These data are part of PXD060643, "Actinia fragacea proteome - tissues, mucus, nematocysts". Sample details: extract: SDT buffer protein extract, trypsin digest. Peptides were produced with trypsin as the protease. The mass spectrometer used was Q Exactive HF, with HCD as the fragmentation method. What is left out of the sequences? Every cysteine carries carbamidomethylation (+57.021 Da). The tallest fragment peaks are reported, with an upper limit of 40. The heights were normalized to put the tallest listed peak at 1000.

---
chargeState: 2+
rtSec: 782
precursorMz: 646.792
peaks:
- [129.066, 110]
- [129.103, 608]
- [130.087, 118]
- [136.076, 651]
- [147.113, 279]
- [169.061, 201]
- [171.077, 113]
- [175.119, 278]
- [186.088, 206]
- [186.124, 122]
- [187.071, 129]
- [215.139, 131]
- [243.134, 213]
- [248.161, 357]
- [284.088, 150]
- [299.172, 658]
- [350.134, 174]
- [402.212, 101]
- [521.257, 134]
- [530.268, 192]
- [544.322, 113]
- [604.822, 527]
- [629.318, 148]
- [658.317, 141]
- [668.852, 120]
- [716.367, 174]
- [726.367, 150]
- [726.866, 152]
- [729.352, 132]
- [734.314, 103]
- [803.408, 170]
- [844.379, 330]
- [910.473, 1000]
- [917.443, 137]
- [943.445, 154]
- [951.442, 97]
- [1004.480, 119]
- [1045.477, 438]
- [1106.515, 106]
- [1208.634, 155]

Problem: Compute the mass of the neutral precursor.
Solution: 1291.569 Da, from (m/z − 1.00728) × 2.

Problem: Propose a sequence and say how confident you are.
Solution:
- ADYVDAHGTTDK | 0.99

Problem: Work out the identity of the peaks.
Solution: 147.113 is y1, 521.257 is y5, 658.317 is y6, 729.352 is y7, 844.379 is y8, 943.445 is y9, 1106.515 is y10, 187.071 is b2, 350.134 is b3, 129.103 is y1-H2O, 130.087 is y1-NH3, 169.061 is b2-H2O, 136.076 is imm Y

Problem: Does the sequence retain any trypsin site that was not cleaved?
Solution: No.

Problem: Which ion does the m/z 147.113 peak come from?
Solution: The identity of the m/z 147.113 peak is y1: the last residue (K), charge 1+.